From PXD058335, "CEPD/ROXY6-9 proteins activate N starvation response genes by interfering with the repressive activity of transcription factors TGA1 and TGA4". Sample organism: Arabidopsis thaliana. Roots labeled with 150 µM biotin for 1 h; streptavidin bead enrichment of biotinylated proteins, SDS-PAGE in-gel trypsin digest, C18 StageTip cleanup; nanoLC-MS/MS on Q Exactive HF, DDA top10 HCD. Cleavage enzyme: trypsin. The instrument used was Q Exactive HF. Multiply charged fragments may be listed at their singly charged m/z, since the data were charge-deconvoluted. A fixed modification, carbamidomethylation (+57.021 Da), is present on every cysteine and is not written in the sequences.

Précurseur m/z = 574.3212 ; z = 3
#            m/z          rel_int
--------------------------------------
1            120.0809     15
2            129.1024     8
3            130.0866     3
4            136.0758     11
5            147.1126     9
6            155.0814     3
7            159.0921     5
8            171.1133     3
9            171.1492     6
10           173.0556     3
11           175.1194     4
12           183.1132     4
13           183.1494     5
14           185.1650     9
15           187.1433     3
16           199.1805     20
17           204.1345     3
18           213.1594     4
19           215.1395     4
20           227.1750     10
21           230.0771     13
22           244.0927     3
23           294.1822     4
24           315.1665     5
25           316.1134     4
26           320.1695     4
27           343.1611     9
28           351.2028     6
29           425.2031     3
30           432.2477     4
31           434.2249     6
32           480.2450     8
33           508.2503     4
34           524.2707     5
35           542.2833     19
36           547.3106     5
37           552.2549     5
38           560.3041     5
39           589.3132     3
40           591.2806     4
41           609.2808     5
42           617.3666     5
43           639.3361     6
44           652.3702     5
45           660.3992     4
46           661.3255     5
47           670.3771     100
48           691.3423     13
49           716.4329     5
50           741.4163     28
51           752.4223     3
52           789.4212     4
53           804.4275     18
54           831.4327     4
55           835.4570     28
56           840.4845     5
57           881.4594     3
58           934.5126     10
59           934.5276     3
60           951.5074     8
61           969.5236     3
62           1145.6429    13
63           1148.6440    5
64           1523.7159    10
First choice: IIEEGPIT[Formyl]VAPPETVK
Match confidence: 0.90
Modifications: formylation on T8
Chemical formula: C78H129N17O26
Calculated mass: 1719.9295 Da
Precursor error: +7.1 ppm
Explained intensity: 49%
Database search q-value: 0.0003
Assignments:
mz,ion
129.1024,y1-H2O
130.0866,y1-NH3
147.1126,y1
155.0814,internal GP
171.1133,internal VA
199.1805,a2
227.1750,b2
316.1134,internal EEG
425.2031,internal PPET
524.2707,b5-H2O
542.2833,b5
639.3361,b6
652.3702,y6-H2O
670.3771,y6
741.4163,y7
752.4223,b7
804.4275,y15^2
840.4845,y8
881.4594,b8
951.5074,y9-H2O
969.5236,y9